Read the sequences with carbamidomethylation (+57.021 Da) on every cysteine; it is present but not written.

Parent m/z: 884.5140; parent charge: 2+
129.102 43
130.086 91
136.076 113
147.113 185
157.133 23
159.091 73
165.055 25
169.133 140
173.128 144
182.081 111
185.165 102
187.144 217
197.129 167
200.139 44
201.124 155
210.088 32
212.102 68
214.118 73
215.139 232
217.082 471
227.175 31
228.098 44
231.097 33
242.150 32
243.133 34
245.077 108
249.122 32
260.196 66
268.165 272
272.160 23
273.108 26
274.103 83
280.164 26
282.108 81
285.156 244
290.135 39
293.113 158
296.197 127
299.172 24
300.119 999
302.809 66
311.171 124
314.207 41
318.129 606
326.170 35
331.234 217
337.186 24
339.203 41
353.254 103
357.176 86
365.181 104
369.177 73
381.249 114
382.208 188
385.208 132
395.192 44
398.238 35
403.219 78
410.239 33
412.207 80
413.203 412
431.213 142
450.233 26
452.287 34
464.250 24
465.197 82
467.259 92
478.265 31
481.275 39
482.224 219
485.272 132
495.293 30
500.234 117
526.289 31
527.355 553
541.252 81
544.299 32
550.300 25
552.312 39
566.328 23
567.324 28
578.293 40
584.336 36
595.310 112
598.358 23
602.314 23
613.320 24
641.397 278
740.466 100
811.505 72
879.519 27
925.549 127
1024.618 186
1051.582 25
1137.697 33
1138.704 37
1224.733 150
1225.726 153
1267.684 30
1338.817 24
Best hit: SETLISIVNAVNPVAIK
P(correct): 0.99
PTMs: none | Precursor error: -0.4 ppm | Backbone bonds with an ion: 14 of 16 | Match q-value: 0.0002 | Peptide ends: one end was not made by the enzyme | Order taken from the database: S1-E2, P13-V14
Ion assignments: 129.102 is y1-H2O, 130.086 is y1-NH3, 147.113 is y1, 169.133 is int PV-CO, 173.128 is int IS-CO, 187.144 is int TL-CO, 197.129 is int PV, 201.124 is int IS, 212.102 is int NP, 214.118 is int VN, 215.139 is int TL, 217.082 is b2, 227.175 is int LI, 231.097 is int ET, 260.196 is y2, 268.165 is int PVA, 285.156 is int VNA, 290.135 is a3, 300.119 is b3-H2O, 311.171 is int VNP, 314.207 is y3-NH3, 318.129 is b3, 331.234 is y3, 381.249 is int PVAI, 382.208 is int AVNP, 398.238 is int IVNA, 403.219 is a4, 410.239 is int VNPV, 413.203 is b4-H2O, 431.213 is b4, 526.289 is b5-H2O, 527.355 is y5, 544.299 is b5, 613.320 is b6-H2O, 641.397 is y6, 740.466 is y7, 811.505 is y8, 925.549 is y9, 1024.618 is y10, 1137.697 is y11, 1138.704 is y11 iso1, 1224.733 is y12, 1225.726 is y12 iso1

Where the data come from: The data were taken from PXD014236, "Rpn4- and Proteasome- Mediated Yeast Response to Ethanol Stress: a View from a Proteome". Species of origin: Saccharomyces cerevisiae. Experimental condition: medium: YPD. The enzyme used for digestion was trypsin. Measurements were performed with Q Exactive HF as the instrument.